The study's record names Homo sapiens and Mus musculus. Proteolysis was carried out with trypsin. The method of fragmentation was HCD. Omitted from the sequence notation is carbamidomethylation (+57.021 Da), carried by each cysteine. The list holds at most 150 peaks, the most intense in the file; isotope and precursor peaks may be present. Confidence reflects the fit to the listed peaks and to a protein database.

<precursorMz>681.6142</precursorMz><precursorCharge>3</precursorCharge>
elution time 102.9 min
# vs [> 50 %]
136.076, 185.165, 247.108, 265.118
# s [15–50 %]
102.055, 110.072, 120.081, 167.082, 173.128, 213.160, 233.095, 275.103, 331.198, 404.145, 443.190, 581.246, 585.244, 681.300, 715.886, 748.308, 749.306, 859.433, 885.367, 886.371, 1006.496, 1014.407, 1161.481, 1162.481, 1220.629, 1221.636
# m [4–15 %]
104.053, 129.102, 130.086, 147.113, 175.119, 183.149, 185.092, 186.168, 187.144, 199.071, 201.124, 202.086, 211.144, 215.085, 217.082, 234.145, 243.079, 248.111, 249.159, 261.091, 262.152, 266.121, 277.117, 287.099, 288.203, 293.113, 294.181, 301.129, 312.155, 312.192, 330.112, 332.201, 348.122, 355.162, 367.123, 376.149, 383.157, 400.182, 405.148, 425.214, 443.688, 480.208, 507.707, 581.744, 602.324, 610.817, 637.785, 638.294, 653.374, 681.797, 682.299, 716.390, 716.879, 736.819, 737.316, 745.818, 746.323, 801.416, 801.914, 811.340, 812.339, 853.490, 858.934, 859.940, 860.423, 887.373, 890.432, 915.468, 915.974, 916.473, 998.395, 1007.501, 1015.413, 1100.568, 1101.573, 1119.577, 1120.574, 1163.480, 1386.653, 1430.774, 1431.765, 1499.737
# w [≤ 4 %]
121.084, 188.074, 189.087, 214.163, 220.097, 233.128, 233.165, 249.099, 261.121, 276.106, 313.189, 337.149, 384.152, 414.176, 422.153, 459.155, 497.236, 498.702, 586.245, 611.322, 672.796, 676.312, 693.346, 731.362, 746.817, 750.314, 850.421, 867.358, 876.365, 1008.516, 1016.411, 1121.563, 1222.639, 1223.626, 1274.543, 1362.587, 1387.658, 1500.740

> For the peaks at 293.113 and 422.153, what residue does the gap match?
The match is glutamate (E): gap 129.040, residue mass 129.043.

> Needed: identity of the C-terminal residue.
Arginine, R.

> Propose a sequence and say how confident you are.
1) EYEMESLFQ[Deamidated]HYCYSR | 99%

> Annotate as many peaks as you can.
136.08: immonium Y, 265.12: a2, 885.37: y6, 748.31: y5, 102.06: a1, 120.08: immonium F, 1014.41: y7, 404.15: b3-H2O, 275.10: b2-H2O, 110.07: immonium H, 1161.48: y8, 585.24: y4, 443.19: y6^2, 1162.48: y8 iso1, 886.37: y6 iso1, 581.25: y8^2, 233.10: int. EM-CO, 173.13: int. SL-CO, 749.31: y5 iso1, 1015.41: y7 iso1, 261.09: int. EM, 104.05: immonium M, 293.11: b2, 581.74: y8^2 iso1, 175.12: y1, 243.08: int. EM-H2O, 736.82: y11-H2O^2, 266.12: a2 iso1, 737.32: y11-H2O^2 iso1, 443.69: y6^2 iso1, 745.82: y11^2, 217.08: int. ES, 507.71: y7^2, 201.12: int. SL, 348.12: int. MES, 746.32: y11^2 iso1, 199.07: int. ES-H2O, 425.21: y3, 1163.48: y8 iso2, 811.34: y12^2, 330.11: int. MES-H2O, 637.79: y9^2, 277.12: int. FQ[Deamidated], 887.37: y6 iso2, 301.13: int. HY, 405.15: b3-H2O iso1, 262.15: y2, 276.11: b2-H2O iso1, 414.18: int. FQ[Deamidated]H, 498.70: y7-H2O^2, 867.36: y6-H2O, 1016.41: y7 iso2, 189.09: int. ES-CO, 750.31: y5 iso2, 586.25: y4 iso1, 121.08: immonium F iso1, 672.80: y10-NH3^2, 422.15: b3

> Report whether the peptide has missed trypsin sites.
None.

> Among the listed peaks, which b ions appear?
b2 and b3.

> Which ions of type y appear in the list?
y1, y2, y3, y4, y5, y6, y7, y8, y9, y11 and y12.

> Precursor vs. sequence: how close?
Theoretical m/z 681.6135; mass error +1.1 ppm.